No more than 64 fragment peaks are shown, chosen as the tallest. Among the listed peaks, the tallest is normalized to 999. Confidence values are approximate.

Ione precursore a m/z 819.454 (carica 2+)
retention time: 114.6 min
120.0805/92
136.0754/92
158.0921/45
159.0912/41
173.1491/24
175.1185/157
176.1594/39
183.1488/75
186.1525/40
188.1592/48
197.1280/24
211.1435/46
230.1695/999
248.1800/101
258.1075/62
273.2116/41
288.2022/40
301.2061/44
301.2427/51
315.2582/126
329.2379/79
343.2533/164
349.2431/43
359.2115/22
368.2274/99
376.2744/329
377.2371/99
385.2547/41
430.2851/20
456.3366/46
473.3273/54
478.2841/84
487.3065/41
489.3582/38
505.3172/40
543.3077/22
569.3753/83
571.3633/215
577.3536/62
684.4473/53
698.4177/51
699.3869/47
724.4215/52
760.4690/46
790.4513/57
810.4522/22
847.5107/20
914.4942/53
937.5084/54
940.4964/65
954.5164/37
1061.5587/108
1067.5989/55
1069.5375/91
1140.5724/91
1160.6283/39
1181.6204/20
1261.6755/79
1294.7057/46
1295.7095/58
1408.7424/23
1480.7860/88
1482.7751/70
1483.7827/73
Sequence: [TMT6plex]-FTVFSEEALPLR (very strong, 99%)
Explained intensity: 48% | Bond coverage: 10 of 11 | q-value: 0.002
Assigned peaks: 175.1185 y1 +R, 288.2022 y2 +L, 385.2547 y3 +P, 569.3753 y5 +AL, 698.4177 y6 +E, 914.4942 y8 +SE, 1061.5587 y9 +F, 1160.6283 y10 +V, 1261.6755 y11 +T, 377.2371 b1 +[TMT6plex]-F, 478.2841 b2 +T, 577.3536 b3 +V, 724.4215 b4 +F, 940.4964 b6 +SE, 1069.5375 b7 +E, 1140.5724 b8 +A, 158.0921 y1-NH3, 368.2274 y3-NH3, 349.2431 a1, 810.4522 parent-H2O++, 120.0805 imm. F, 230.1695 intact tag

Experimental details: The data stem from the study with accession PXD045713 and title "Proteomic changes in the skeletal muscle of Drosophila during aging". Sample from Drosophila melanogaster. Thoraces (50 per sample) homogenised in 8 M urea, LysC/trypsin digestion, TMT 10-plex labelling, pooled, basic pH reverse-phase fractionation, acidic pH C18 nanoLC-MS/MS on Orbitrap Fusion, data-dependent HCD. The sample: run type: fraction series; strain: w1118; material: thorax (skeletal muscle), male; mixed conditions: age 1 week and 8 weeks; fraction: 3. enzyme=trypsin. Which instrument and fragmentation? Orbitrap Fusion and HCD.